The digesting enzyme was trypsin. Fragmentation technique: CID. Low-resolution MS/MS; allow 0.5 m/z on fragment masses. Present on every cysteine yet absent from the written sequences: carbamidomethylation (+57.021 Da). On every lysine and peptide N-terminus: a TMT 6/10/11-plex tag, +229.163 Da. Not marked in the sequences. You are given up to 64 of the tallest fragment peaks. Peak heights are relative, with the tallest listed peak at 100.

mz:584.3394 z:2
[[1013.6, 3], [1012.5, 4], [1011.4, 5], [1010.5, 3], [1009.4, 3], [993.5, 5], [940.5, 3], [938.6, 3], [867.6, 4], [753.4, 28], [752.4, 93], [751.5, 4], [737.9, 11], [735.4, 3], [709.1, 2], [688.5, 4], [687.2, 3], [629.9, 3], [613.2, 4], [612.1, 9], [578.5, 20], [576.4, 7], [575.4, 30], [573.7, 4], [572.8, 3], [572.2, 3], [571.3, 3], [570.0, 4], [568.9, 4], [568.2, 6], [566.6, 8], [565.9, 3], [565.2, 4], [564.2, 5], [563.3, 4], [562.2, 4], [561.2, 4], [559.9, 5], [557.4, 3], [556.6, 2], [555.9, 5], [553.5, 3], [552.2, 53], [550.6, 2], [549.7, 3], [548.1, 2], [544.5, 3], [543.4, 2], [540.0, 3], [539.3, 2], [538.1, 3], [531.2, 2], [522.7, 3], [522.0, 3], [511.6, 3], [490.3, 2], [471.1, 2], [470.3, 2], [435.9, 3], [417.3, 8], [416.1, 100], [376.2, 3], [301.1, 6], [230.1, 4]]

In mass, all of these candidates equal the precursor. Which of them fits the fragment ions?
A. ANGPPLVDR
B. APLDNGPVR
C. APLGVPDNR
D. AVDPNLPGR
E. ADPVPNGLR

E (ADPVPNGLR). The counts of b and y ions that match are 5 for A, 4 for B, 5 for C, 5 for D and 9 for E.

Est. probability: 90%
Peak annotations:
752.4  y7
301.1  b1
416.1  b2
612.1  b4
993.5  b8
575.4  precursor-H2O++
417.3  b2 isotope
613.2  b4 isotope
753.4  y7 isotope